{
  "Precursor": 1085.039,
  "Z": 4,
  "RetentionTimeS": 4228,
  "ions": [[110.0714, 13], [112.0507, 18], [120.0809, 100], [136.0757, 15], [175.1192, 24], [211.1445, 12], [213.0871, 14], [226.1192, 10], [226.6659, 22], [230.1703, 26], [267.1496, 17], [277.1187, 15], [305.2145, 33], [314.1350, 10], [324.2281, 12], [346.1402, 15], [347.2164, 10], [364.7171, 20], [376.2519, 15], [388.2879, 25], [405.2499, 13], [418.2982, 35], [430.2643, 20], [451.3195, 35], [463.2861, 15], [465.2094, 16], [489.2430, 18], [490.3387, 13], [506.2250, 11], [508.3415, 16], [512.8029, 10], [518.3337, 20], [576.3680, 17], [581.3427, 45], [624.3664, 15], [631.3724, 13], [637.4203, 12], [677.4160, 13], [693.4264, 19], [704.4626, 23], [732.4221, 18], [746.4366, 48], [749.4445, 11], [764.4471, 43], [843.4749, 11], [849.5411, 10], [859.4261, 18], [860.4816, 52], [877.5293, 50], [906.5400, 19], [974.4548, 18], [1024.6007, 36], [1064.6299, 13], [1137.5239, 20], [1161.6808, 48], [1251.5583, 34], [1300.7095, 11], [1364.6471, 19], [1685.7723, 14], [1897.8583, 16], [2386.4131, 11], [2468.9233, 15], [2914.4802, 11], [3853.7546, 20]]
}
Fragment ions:
m/z 175.1192: y1 +R
m/z 489.2430: y4 +ENA
m/z 859.4261: y7 +QLE
m/z 974.4548: y8 +D
m/z 1137.5239: y9 +Y
m/z 1251.5583: y10 +N
m/z 1364.6471: y11 +I
m/z 1685.7723: y14 +TGY
m/z 1897.8583: y16 +PD
m/z 418.2982: b1 +[TMTpro]-I
m/z 576.3680: b3 +SA
m/z 677.4160: b4 +T
m/z 764.4471: b5 +S
m/z 877.5293: b6 +I
m/z 1024.6007: b7 +F
m/z 1300.7095: b9 +FE
m/z 746.4366: b5-H2O
m/z 849.5411: a6
m/z 314.1350: internal PDT
m/z 506.2250: internal INYD
m/z 693.4264: internal PYK[TMTpro]
m/z 906.5400: internal PYK[TMTpro]VN
m/z 120.0809: imm. F
m/z 136.0757: imm. Y
m/z 305.2145: tag ion
Likeliest peptide: [TMTpro]-ISATSIFFESM[Oxidation]PYK[TMTpro]VNPDTGYINYDQLEENAR (0.99)
Modified residues: a TMTpro tag on the N-terminus, oxidation on M11 and a TMTpro tag on K14; Matched intensity: 48%; Bonds covered: 16 of 31; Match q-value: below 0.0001; Source protein: Serine hydroxymethyltransferase, cytosolic (SHMT1, P34896); Location: 160-191; Protein's organism: Homo sapiens; Neutral mass: 4336.127 Da

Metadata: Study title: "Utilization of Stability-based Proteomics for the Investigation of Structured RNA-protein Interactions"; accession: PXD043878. The sample was obtained from Homo sapiens. Conditions of this sample: strain: LNCaP; material: nuclear lysate. The protease used was trypsin. These are HCD spectra acquired on Orbitrap Exploris 480.